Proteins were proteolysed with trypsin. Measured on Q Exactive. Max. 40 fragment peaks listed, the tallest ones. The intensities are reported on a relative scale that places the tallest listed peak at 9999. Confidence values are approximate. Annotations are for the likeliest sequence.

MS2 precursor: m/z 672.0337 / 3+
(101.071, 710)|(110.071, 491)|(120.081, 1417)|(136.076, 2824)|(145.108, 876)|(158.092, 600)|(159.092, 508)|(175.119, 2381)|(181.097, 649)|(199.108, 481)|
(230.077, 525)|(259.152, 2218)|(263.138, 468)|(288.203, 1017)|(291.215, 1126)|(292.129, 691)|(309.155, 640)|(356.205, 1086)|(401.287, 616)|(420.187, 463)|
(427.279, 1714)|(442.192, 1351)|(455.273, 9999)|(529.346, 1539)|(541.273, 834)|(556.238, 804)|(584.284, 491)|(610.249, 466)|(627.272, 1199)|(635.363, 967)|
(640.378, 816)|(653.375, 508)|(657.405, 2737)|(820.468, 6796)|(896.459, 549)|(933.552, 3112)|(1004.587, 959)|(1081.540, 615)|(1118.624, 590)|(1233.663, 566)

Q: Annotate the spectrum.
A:
* 175.119 = y1
* 288.203 = y2
* 401.287 = y3
* 529.346 = y4
* 657.405 = y5
* 820.468 = y6
* 933.552 = y7
* 1004.587 = y8
* 1118.624 = y9
* 1233.663 = y10
* 259.152 = b1
* 356.205 = b2
* 455.273 = b3
* 653.375 = b5
* 896.459 = b7
* 1081.540 = b9
* 158.092 = y1-NH3
* 640.378 = y5-NH3
* 635.363 = b5-H2O
* 427.279 = a3
* 181.097 = internal PT-H2O
* 199.108 = internal PT
* 230.077 = internal DN
* 292.129 = internal YQ
* 420.187 = internal YQQ
* 442.192 = internal PTQD
* 556.238 = internal PTQDN
* 627.272 = internal PTQDNA
* 101.071 = immonium Q
* 136.076 = immonium Y
* 145.108 = cleaved tag

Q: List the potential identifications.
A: (itraq4)-NPVPTQDNALYQQLLR - 99%